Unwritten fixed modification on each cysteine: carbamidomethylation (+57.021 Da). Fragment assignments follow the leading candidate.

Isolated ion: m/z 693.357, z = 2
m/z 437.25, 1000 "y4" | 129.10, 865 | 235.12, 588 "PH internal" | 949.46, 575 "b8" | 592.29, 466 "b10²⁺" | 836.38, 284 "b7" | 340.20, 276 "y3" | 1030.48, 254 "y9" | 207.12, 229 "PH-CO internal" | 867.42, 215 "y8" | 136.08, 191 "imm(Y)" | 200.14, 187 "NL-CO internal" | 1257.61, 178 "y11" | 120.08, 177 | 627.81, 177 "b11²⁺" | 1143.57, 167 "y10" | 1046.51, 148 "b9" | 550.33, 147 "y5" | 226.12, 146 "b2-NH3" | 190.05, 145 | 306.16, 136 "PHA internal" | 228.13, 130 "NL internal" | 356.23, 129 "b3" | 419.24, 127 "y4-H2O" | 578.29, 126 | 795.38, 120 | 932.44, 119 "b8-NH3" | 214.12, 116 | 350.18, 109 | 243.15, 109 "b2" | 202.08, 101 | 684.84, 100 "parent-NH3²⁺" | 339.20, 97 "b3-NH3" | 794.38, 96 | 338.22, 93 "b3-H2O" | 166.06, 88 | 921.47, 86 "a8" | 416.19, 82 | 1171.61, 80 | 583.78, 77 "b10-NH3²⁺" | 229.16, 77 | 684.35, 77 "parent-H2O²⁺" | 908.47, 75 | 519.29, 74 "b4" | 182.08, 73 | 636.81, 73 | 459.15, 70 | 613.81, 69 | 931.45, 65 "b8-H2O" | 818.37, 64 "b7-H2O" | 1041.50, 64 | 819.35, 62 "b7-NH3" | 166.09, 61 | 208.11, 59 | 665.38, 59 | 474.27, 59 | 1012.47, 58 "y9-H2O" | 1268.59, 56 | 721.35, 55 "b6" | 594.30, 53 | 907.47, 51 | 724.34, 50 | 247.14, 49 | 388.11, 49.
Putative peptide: KNLYSDDIPHAL
Certainty: secure, 99%
Competing matches: none in contention
Elemental formula: C62H96N16O20 | Calculated mass: 1384.6987 Da | Explained intensity: 69% | Taxon: Homo sapiens | Order not shown by the fragments: S5-D6

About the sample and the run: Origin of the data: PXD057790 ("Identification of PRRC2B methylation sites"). This one is from Homo sapiens. Experimental condition: strain: HEK 293T; extract: chymotrypsin digest. Protein cleavage by chymotrypsin. Instrument = Q Exactive; fragmentation = HCD.